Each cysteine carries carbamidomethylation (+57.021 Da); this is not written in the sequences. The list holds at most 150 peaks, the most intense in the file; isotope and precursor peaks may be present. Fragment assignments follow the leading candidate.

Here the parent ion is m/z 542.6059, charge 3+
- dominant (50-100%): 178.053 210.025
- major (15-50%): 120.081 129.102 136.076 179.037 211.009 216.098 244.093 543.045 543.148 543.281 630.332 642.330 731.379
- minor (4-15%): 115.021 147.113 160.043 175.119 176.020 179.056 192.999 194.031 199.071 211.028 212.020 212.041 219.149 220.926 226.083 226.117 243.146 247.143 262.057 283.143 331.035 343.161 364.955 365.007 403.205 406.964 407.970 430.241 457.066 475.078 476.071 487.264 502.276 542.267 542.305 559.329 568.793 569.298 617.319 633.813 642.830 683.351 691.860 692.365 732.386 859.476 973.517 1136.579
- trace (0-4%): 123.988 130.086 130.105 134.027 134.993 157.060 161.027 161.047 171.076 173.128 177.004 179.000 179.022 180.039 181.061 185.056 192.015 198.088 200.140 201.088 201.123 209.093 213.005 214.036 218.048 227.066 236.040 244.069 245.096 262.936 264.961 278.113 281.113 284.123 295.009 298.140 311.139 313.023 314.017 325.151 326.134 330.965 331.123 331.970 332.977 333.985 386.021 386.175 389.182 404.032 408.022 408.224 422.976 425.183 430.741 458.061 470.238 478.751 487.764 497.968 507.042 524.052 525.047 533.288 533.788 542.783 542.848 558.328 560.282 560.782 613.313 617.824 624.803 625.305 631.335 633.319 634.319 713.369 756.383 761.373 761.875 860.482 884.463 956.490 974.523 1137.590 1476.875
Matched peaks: y1+ at 175.119, y3+ at 403.205, y4+ at 502.276, y5+ at 630.332, y6+ at 731.379, y7+ at 859.476, y7++ at 430.241, y8+ at 973.517, y8++ at 487.264, y9+ at 1136.579, y9++ at 568.793, y10++ at 642.330, y11++ at 691.860, y12++ at 756.383, b2+ at 244.093, b3+ at 343.161, y3-NH3+ at 386.175, y6-H2O+ at 713.369, y8-NH3+ at 956.490, y8-NH3++ at 478.751, y9-NH3++ at 560.282, y10-H2O++ at 633.319, y10-NH3++ at 633.813, y11-NH3++ at 683.351, b2-H2O+ at 226.083, b2-NH3+ at 227.066, b3-H2O+ at 325.151, b3-NH3+ at 326.134, a2+ at 216.098, internal-FYN at 425.183, F immonium at 120.081, Y immonium at 136.076, b2+ iso1 at 245.096, y7++ iso1 at 430.741, y8++ iso1 at 487.764, y9-NH3++ iso1 at 560.782, y9++ iso1 at 569.298, y5+ iso1 at 631.335, y10-NH3++ iso1 at 634.319, y10++ iso1 at 642.830, y11++ iso1 at 692.365, y6+ iso1 at 732.386, y7+ iso1 at 860.482, y8+ iso1 at 974.523, y9+ iso1 at 1137.590
Call: NEVFYNKTQVNNR
Posterior probability: 0.99
Not ruled out: none close
Formula: C70H108N22O23
Precursor error: +0.1 ppm
Cleavages seen: 11 of 12
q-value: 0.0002
Order not fixed by the main ion series: none

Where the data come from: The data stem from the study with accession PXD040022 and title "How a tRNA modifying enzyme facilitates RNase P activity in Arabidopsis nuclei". Sample species: Nicotiana benthamiana. The study examines protein partners of Arabidopsis nuclear RNase P and RNase Z, focusing on the tRNA methyltransferase TRM1A. Tagged Arabidopsis TRM1A (CFP-HA) was transiently expressed in Nicotiana benthamiana leaves, alone or together with FLAG-tagged nuclear RNase Z (TRZ3), and co-purifying proteins were identified by immunoprecipitation and mass spectrometry in triplicate. Transient expression in N. benthamiana leaves; anti-HA and/or anti-FLAG immunoprecipitation; eluted proteins trypsin digested; nanoLC-ESI-MS/MS on Q Exactive Plus. Sample details: material: leaves; extract: immunoprecipitation. Protease used: trypsin.